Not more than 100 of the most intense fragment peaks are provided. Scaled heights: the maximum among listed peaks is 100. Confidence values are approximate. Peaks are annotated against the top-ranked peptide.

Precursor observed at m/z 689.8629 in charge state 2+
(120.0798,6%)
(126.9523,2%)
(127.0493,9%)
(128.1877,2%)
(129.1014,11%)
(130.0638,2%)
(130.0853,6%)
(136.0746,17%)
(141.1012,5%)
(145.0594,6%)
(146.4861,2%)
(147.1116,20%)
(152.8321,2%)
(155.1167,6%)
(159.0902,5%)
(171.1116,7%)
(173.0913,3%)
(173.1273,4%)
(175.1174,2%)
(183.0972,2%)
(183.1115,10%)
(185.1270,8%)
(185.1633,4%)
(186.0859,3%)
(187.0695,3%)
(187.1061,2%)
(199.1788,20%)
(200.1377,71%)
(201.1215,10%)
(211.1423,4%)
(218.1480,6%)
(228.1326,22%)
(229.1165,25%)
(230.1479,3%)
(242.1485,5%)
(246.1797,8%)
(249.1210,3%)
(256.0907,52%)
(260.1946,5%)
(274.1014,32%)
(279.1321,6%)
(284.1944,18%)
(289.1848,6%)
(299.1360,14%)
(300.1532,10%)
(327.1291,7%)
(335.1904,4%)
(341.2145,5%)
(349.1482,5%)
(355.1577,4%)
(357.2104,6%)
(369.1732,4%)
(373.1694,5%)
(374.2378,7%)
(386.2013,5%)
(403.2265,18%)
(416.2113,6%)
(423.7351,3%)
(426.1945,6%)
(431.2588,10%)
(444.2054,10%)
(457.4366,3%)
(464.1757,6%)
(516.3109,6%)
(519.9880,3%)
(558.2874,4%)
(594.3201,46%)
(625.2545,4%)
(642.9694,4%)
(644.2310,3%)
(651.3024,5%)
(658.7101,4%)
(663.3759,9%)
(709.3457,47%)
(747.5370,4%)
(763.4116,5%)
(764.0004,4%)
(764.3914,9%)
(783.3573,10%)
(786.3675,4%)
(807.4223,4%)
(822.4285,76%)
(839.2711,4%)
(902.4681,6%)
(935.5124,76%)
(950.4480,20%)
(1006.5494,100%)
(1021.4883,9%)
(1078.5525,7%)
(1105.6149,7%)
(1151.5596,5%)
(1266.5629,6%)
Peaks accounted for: 147.1116 [y1]; 246.1797 [y2]; 374.2378 [y3]; 431.2588 [y4]; 594.3201 [y5]; 709.3457 [y6]; 822.4285 [y7]; 935.5124 [y8]; 1006.5494 [y9]; 1105.6149 [y10]; 145.0594 [b2]; 274.1014 [b3]; 373.1694 [b4]; 444.2054 [b5]; 129.1014 [y1-H2O]; 130.0853 [y1-NH3]; 357.2104 [y3-NH3]; 127.0493 [b2-H2O]; 256.0907 [b3-H2O]; 355.1577 [b4-H2O]; 426.1945 [b5-H2O]; 416.2113 [a5]; 171.1116 [int(VA)]; 185.1270 [int(AL)]; 186.0859 [int(GQ)]; 200.1377 [int(QV-CO)]; 201.1215 [int(EV-CO)]; 228.1326 [int(QV)]; 229.1165 [int(EV)]; 284.1944 [int(VAL)]; 300.1532 [int(EVA)]; 349.1482 [int(YGQ)]; 464.1757 [int(DYGQ)]; 136.0746 [immonium Y]
Peptide call: GSEVALLDYGQVK
Confidence in the match: near certain, 99%
PTMs: none
Elemental formula: C61H99N15O21
Cleavages seen: 11 of 12
Observed mass: 1377.711 Da

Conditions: Taxon: Arabidopsis thaliana. Sample conditions: strain: Col-0; extract: anti-YFP co-immunoprecipitate. Enzyme: trypsin. Source instrument: Q Exactive. Peaks come from MaxQuant's processed lists, in which most multiply charged fragments are given as 1+.